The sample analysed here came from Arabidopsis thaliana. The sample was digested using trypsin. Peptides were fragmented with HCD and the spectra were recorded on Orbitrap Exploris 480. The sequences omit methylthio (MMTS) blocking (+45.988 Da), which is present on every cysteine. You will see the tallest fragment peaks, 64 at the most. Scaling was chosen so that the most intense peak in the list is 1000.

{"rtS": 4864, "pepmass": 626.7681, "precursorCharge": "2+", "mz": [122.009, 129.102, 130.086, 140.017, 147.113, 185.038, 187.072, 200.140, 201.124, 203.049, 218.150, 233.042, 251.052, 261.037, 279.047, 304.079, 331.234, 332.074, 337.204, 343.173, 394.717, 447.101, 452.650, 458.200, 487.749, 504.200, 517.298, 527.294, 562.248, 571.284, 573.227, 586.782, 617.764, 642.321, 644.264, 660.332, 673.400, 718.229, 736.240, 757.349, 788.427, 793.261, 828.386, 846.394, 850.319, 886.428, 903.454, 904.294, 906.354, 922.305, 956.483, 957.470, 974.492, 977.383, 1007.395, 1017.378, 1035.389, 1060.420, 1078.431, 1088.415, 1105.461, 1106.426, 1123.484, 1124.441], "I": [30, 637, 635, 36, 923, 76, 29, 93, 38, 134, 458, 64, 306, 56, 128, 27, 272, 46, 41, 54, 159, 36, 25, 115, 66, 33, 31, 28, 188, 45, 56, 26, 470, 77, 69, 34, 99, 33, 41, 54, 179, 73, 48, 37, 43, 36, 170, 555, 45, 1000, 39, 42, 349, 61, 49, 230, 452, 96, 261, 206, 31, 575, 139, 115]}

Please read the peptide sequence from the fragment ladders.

Precursor record: m/z 626.7681 | charge 2+ | neutral mass 1251.522 Da.

The y ladder begins at 19.018 (water plus a proton) and is read from the C-terminus:
y1 147.113: +128.095 = K
y2 218.150: +71.037 = A
y3 331.234: +113.084 = L/I
y? 517.298: +186.064 = a gap that may be W, or A + D, or E + G (this step gives no order)
y? 673.400: +156.102 = R
y? 788.427: +115.027 = D
y? 903.454: +115.027 = D
y? 974.492: +71.038 = A
y? 1123.484: +148.992 = C(+45.99)
From the last y ion to the whole peptide (MH+): 129.04 = E

In the b series, reading runs from the N-terminus and begins at a proton (1.007):
b2 279.047: +278.040 = a gap that may be C(+45.99) + E (this step gives no order)
b? 736.240: +457.193 = a gap (residues unknown)
b? 922.305: +186.065 = a gap that may be W, or A + D, or E + G (this step gives no order)
b? 1035.389: +113.084 = L/I
b? 1106.426: +71.037 = A
Spacing between the final b ion and MH+ minus water: 128.09 = K

Combined: ECADDR[186.065]LAK. These steps give only the mass of each gap. Read L as L or I.

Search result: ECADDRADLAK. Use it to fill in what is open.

- AD: calculated 186.064, observed 186.065
Peptide mass: 1251.522 Da (calculated).

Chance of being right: 0.99
Annotated peaks:
147.113: y1
218.150: y2
331.234: y3
517.298: y5
673.400: y6
337.204: y6++
788.427: y7
394.717: y7++
903.454: y8
974.492: y9
487.749: y9++
1123.484: y10
562.248: y10++
279.047: b2
736.240: b6
922.305: b8
1035.389: b9
1106.426: b10
129.102: y1-H2O
130.086: y1-NH3
200.140: y2-H2O
201.124: y2-NH3
886.428: y8-NH3
956.483: y9-H2O
957.470: y9-NH3
261.037: b2-H2O
332.074: b3-H2O
447.101: b4-H2O
718.229: b6-H2O
904.294: b8-H2O
452.650: b8-H2O++
1017.378: b9-H2O
1088.415: b10-H2O
251.052: a2
1007.395: a9
1078.431: a10
617.764: parent-H2O++
187.072: internal-AD
343.173: internal-DRA
458.200: internal-ADDR